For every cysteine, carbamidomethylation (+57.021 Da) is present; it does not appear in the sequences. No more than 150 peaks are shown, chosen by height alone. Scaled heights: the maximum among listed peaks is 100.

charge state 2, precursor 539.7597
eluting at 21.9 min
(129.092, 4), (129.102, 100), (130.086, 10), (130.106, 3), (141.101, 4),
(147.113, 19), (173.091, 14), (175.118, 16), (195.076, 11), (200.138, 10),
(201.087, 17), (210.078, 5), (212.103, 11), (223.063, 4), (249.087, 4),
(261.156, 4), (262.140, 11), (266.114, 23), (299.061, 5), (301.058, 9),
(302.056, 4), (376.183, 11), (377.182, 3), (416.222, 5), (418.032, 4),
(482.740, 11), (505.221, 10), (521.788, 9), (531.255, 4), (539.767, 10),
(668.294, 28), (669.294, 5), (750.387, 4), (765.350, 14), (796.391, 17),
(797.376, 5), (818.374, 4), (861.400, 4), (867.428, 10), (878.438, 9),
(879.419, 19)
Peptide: NPAKYENDK (0.99)
Modifications: none
Error: -3.9 ppm
Bonds covered: 8 of 8
Organism: Rattus norvegicus
Precursor neutral mass: 1077.505 Da
Order taken from the database: none
Annotation: 147.11 [y(1)] | 262.14 [y(2)] | 376.18 [y(3)] | 505.22 [y(4)] | 668.29 [y(5)] | 796.39 [y(6)] | 867.43 [y(7)] | 482.74 [y(8)++] | 212.10 [b(2)] | 129.10 [y(1)-H2O] | 130.09 [y(1)-NH3] | 195.08 [b(2)-NH3] | 266.11 [b(3)-NH3] | 531.26 [prec-NH3++] | 130.11 [y(1)-H2O isotope] | 669.29 [y(5) isotope]

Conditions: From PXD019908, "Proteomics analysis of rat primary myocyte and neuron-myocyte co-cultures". The sample was taken from Rattus norvegicus. Protease: trypsin. Instrument for these spectra: Q Exactive.